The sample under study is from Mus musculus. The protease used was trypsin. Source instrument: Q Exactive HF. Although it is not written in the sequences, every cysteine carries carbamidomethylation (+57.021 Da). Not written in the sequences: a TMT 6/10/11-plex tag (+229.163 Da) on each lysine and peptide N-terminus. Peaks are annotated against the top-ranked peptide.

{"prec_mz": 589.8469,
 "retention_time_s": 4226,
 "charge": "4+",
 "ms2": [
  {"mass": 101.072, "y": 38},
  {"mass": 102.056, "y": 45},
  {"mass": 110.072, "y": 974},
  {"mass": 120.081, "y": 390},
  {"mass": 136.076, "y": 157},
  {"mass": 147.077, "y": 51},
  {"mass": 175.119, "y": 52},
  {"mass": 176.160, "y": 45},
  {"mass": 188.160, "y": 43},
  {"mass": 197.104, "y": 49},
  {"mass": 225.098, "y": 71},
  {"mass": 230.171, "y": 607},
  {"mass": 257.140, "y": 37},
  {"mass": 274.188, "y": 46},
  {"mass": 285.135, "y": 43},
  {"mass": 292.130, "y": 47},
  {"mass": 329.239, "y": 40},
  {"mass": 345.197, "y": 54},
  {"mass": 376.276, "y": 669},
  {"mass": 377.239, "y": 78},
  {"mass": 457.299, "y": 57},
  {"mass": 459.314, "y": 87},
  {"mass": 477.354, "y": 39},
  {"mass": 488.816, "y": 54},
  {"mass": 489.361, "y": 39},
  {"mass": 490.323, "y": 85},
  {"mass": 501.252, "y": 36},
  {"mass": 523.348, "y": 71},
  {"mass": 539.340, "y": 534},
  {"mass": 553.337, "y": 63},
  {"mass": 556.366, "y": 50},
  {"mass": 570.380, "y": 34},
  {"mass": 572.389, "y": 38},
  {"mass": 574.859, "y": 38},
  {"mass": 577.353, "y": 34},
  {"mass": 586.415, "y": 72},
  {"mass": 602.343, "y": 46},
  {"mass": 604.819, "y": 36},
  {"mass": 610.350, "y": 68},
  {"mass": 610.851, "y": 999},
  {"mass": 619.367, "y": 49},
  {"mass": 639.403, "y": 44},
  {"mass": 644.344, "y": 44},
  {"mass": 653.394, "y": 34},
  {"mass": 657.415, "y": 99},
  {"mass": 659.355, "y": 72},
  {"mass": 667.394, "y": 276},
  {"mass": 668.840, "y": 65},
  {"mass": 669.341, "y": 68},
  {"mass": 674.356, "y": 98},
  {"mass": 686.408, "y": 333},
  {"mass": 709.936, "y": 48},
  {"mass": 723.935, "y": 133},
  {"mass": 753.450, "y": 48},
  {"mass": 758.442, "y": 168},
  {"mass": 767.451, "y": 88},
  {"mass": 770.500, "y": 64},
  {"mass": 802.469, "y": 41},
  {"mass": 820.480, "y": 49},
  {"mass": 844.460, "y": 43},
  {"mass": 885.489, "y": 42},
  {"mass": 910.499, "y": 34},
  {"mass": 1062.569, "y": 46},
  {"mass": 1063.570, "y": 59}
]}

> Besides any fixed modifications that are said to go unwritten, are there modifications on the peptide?
The answer is no.

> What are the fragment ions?
102.056 [E immonium], 110.072 [H immonium], 120.081 [F immonium], 136.076 [Y immonium], 197.104 [int SH-CO], 225.098 [int SH], 230.171 [cleaved tag], 257.140 [int HF-CO], 285.135 [int HF], 376.276 [y1], 377.239 [b1], 488.816 [b4++], 490.323 [b2], 539.340 [y2], 553.337 [b5++], 602.343 [b6-NH3++], 610.851 [b6++], 619.367 [b3], 667.394 [b7++], 686.408 [y3], 723.935 [b8++], 758.442 [b9-H2O++], 767.451 [b9++], 910.499 [y5]

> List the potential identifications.
1) FIEKEDLLSHFYK (prob. 0.99)

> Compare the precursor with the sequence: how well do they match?
Error +5.8 ppm vs. calculated m/z 589.8435.

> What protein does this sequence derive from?
Acyl-CoA:lysophosphatidylglycerol acyltransferase 1 (Lpgat1, Q91YX5), residues 307 to 319.

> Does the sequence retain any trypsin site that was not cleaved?
1, after K4.